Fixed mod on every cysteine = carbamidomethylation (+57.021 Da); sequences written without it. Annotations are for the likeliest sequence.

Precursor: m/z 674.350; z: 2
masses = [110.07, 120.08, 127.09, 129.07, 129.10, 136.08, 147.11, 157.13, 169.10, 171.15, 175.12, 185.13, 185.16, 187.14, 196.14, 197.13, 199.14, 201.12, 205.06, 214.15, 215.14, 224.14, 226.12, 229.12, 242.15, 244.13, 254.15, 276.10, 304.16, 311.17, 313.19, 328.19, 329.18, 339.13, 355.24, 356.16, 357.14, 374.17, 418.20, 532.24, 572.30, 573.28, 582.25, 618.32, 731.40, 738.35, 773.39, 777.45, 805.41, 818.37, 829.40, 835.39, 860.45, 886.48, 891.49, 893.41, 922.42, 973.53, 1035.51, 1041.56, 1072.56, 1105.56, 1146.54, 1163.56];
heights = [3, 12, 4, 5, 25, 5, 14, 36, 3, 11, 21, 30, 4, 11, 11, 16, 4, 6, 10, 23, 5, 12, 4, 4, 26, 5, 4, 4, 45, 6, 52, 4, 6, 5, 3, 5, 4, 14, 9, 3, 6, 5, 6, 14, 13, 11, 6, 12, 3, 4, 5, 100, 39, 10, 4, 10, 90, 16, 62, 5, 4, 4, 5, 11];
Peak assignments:
136.08  imm Y
157.13  a2
175.12  y1
185.13  b2
201.12  int. IS
214.15  int. LQ-CO
242.15  int. LQ
254.15  int. PGV
304.16  y2
311.17  int. QIS-H2O
313.19  b3
329.18  int. QIS
355.24  int. LQI
418.20  y7²⁺
532.24  int. PGVYD
573.28  y10-H2O²⁺
582.25  y4
738.35  y6
818.37  y7-NH3
835.39  y7
922.42  y8
1035.51  y9
1146.54  y10-NH3
1163.56  y10
Putative peptide: ALQISPGVYDER (confidence 0.99)
Elemental formula: C59H94N16O20
Share of listed intensity explained: 62%
Cleavages seen: 8 of 11
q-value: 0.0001
Stretches of unproven order: A1-L2, G7-V8, Y9-D10

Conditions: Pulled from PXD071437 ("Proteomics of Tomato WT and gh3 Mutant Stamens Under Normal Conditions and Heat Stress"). This sample is of Solanum lycopersicum origin. Experimental condition: strain: Micro-Tom; material: stamens from 10 mm floral buds. The enzyme used for digestion was trypsin. The data come from Q Exactive.